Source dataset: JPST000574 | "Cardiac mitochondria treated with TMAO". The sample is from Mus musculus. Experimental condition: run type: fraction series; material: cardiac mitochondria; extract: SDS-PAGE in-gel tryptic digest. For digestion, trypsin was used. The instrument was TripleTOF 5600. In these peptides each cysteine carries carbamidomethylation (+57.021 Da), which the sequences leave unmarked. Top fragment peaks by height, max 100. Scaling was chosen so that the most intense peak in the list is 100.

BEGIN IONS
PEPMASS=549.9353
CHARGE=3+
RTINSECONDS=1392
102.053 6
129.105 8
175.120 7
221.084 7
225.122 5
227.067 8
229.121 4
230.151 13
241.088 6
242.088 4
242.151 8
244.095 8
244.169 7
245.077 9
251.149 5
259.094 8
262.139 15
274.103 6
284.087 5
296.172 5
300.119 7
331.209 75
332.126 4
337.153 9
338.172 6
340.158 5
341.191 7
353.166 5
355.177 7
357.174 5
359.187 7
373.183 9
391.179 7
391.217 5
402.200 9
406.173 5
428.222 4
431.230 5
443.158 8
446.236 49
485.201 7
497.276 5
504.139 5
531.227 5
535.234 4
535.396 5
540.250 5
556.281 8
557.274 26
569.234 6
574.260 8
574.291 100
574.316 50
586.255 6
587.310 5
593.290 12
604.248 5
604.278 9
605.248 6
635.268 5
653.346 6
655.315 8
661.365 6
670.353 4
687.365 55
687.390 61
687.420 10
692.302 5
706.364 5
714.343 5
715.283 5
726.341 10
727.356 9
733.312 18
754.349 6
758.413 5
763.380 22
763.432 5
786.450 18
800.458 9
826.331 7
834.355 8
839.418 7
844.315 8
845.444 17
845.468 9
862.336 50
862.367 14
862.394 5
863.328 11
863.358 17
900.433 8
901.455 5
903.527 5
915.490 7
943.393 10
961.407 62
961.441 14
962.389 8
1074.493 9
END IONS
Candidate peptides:
* TKGDSDEEVIQDGVR [near certain, 99%]
Mods: none; Molecular formula: C66H110N20O29; Monoisotopic mass: 1646.7748 Da; Precursor error: +5.6 ppm; Bonds covered: 10 of 14; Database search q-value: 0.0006; Order taken from the database: T1-K2, G3-D4, S5-D6, G13-V14
Annotated peaks:
y1: 175.120
DE-H2O internal: 227.067
EV internal: 229.121
b2: 230.151
IQ internal: 242.151
QD internal: 244.095
DE internal: 245.077
EE internal: 259.094
y3: 331.209
b4: 402.200
y4-H2O: 428.222
y4: 446.236
y5-H2O: 556.281
y5-NH3: 557.274
y5: 574.291
b6-H2O: 586.255
b6: 604.248
y6-NH3: 670.353
y6: 687.390
b7-H2O: 715.283
b7: 733.312
y7: 786.450
b8-H2O: 844.315
b8: 862.336
y8: 915.490
b9-H2O: 943.393
b9: 961.407
b10: 1074.493